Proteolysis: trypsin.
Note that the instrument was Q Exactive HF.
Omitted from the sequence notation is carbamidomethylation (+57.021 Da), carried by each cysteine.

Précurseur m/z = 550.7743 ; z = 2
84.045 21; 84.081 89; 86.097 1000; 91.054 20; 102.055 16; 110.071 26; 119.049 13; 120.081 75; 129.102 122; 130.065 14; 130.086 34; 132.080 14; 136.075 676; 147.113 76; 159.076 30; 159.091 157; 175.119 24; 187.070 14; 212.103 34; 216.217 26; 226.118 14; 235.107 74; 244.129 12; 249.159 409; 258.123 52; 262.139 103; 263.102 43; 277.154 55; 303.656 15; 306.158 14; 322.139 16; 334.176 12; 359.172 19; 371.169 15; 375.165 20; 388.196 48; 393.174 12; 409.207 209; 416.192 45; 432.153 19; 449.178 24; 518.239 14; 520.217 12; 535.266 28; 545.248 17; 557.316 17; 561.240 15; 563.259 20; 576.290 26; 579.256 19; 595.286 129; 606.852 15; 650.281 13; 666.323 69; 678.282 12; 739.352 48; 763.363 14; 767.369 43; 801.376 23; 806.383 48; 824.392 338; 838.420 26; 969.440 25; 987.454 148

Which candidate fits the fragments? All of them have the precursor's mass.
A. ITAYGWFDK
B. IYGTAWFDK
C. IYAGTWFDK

B
Tally of matched b and y ions: 5 for A, 10 for B and 7 for C.

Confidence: 99%
Fragment ions:
84.081 → K-17 immonium
86.097 → L/I immonium
120.081 → F immonium
129.102 → y1-18
130.086 → y1-17
136.075 → Y immonium
147.113 → y1
159.076 → int GT
159.091 → W immonium
235.107 → int FD-28
244.129 → y2-18
249.159 → a2
258.123 → int AW
262.139 → y2
263.102 → int FD
277.154 → b2
322.139 → int YGT
334.176 → b3
359.172 → int TAW
393.174 → int YGTA
409.207 → y3
416.192 → int GTAW
449.178 → int WFD
520.217 → int AWFD
595.286 → y4
666.323 → y5
767.369 → y6
806.383 → y7-18
824.392 → y7
969.440 → y8-18
987.454 → y8